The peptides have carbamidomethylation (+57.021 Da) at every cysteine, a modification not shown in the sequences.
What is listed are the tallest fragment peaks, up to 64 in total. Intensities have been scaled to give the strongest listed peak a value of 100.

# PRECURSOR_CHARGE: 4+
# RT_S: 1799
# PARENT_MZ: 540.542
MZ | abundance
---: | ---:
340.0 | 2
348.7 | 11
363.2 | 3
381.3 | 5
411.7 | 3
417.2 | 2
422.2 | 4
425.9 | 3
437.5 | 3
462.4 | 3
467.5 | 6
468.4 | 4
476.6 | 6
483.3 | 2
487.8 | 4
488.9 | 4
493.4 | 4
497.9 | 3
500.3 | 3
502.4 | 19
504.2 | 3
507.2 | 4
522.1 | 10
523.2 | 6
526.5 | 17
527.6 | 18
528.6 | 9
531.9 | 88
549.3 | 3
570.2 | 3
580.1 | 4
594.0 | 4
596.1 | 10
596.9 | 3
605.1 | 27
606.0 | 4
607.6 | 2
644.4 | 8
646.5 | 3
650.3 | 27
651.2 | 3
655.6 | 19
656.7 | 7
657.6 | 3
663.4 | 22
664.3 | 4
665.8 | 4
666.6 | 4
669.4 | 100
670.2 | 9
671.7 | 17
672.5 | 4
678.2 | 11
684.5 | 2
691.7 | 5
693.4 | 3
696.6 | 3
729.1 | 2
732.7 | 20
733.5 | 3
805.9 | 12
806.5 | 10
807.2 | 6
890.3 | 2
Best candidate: GPGPLKNWTQIRDFPAPHK
Certainty: almost certain
Modified residues: none | Elemental formula: C100H151N29O25 | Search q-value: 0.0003 | Protein: Lactate utilization protein B (lutB, O07021) | Protein's organism: Bacillus subtilis | Neutral mass: 2158.139 Da | Residues whose order the peaks leave open: G1-P2, P4-L5, K6-W8, Q10-D13, P15-A16, P17-H18
What each peak is: y3+ at 381.3, y5+ at 549.3, y6++ at 348.7, y10++ at 605.1, y11++ at 655.6, y16+++ at 650.3, y17+++ at 669.4, b5+ at 422.2, b13++ at 732.7, b18+++ at 671.7, b14++ or y13++ at 805.9

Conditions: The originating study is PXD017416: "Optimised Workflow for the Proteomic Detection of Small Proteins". Source organism: Bacillus subtilis subsp. subtilis str. 168. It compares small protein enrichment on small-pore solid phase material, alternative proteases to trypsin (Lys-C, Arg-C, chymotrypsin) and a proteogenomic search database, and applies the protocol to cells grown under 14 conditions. The sample: strain: 168 trp+; material: cells (intracellular proteins); extract: Arg-C digest; method: LTQ Orbitrap Elite, CID. Cleaved with trypsin. Tandem mass spectra were obtained by CID. Expect fragment mass errors of up to 0.5 m/z.